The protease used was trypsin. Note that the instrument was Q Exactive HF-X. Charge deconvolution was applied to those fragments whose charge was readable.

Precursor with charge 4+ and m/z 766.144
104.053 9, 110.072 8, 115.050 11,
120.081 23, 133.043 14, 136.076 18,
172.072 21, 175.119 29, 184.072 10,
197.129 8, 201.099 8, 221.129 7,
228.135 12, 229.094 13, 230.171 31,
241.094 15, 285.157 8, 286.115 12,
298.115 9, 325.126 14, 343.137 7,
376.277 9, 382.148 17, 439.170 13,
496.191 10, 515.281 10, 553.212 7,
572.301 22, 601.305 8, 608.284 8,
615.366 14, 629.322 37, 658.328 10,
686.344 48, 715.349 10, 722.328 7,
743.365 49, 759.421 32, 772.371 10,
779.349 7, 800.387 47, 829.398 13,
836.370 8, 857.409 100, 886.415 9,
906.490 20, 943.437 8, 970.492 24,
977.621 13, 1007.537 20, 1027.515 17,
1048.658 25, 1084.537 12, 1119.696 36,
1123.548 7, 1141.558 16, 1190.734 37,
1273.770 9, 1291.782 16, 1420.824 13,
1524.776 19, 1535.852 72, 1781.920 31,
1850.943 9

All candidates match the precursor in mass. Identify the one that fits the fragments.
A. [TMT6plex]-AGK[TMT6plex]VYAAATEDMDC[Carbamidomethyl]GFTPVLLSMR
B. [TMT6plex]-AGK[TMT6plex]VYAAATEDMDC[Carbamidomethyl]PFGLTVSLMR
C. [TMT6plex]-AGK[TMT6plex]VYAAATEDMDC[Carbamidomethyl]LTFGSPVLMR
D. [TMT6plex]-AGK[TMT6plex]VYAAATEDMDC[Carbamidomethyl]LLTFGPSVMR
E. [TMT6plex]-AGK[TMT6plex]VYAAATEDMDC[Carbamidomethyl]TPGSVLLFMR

Answer: C
Ion types: b and y; matched: 9 for A, 9 for B, 13 for C, 10 for D and 9 for E.

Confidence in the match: 99%
Fragment assignments: 104.053 -> immonium M | 120.081 -> immonium F | 133.043 -> immonium C(cam) | 136.076 -> immonium Y | 175.119 -> y1 | 230.171 -> cleaved tag | 615.366 -> y5 | 759.421 -> y7 | 906.490 -> y8 | 977.621 -> b5 | 1007.537 -> y9 | 1048.658 -> b6 | 1119.696 -> b7 | 1190.734 -> b8 | 1273.770 -> b9-H2O | 1291.782 -> b9 | 1420.824 -> b10 | 1535.852 -> b11 | 1781.920 -> b13